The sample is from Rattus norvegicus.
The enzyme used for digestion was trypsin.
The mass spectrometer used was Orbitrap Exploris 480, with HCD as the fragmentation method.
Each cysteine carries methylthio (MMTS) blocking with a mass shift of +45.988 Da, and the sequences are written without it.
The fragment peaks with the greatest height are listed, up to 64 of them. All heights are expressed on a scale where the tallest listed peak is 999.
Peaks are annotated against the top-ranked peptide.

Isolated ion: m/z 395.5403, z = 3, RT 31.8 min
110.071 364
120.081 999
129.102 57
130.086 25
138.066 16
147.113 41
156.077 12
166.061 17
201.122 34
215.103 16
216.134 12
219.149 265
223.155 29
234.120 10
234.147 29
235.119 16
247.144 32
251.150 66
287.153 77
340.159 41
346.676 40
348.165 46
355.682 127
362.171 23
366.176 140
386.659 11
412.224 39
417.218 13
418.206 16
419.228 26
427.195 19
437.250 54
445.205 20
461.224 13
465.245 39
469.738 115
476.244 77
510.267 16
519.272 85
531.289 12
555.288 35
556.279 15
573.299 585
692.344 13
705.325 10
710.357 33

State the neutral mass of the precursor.
1183.599 Da, calculated as (m/z − 1.00728) × 3.

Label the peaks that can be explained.
y1 147.113, y2 234.147, y4 419.228, y5 476.244, y6 573.299, y6++ 287.153, y7 710.357, y7++ 355.682, y8++ 412.224, y9++ 469.738, y10++ 519.272, b2 247.144, b3 362.171, y1-H2O 129.102, y1-NH3 130.086, y2-H2O 216.134, y6-H2O 555.288, y7-H2O 692.344, y7-H2O++ 346.676, y9-NH3++ 461.224, y10-H2O++ 510.267, a2 219.149, internal VD 215.103, internal LH-CO 223.155, internal HP 235.119, internal LH 251.150, internal PGGQ 340.159, internal DLH 366.176, internal PGGQS 427.195, internal VDLH 465.245, imm H 110.071, imm F 120.081

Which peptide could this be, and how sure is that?
FVDLHPGGQSK
Estimated confidence: high
Next best: none